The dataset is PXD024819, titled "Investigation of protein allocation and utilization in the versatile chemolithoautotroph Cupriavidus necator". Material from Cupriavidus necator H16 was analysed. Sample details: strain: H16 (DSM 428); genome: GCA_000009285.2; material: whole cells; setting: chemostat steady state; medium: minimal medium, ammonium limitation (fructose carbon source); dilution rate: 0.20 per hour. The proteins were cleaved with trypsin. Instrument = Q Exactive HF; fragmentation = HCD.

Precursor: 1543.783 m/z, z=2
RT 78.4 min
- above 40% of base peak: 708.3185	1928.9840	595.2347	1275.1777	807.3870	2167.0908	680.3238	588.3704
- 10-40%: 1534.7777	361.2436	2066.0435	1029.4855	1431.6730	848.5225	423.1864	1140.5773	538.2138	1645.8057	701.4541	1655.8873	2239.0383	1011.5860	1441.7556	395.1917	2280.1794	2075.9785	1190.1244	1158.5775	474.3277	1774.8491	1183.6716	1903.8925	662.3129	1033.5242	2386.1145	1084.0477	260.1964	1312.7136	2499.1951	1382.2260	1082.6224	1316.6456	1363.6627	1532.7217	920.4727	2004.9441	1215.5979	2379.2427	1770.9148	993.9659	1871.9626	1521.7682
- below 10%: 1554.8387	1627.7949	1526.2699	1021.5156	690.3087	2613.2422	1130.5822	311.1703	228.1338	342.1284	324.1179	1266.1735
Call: [Gln->pyro-Glu]-QPDVDGIVITHGTDTIEETAYFLNLTLK, 0.99
Formula: C139H216N32O47
Intensity explained: 94%
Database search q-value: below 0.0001
Taxon: Cupriavidus necator
Neutral mass: 3085.551 Da
Annotated peaks:
228.1338: LN internal
260.1964: y2
324.1179: b3
361.2436: y3
395.1917: a4
423.1864: b4
474.3277: y4
538.2138: b5
588.3704: y5
595.2347: b6
680.3238: a7
690.3087: b7-H2O
701.4541: y6
708.3185: b7
807.3870: b8
848.5225: y7
920.4727: b9
993.9659: b19-H2O++
1011.5860: y8
1021.5156: b10
1029.4855: b20-H2O++
1033.5242: y18++
1082.6224: y9
1084.0477: y19++
1130.5822: a11
1158.5775: b11
1183.6716: y10
1190.1244: y21++
1215.5979: b12
1266.1735: y23-H2O++
1275.1777: y23++
1312.7136: y11
1316.6456: b13
1363.6627: b25++
1382.2260: y25++
1431.6730: b14
1441.7556: y12
1532.7217: b15
1534.7777: parent-H2O++
1554.8387: y13
1627.7949: b16-H2O
1645.8057: b16
1655.8873: y14
1770.9148: y15
1774.8491: b17
1871.9626: y16
1903.8925: b18
1928.9840: y17
2004.9441: b19
2066.0435: y18
2075.9785: b20
2167.0908: y19
2239.0383: b21
2280.1794: y20
2379.2427: y21
2386.1145: b22
2499.1951: b23
2613.2422: b24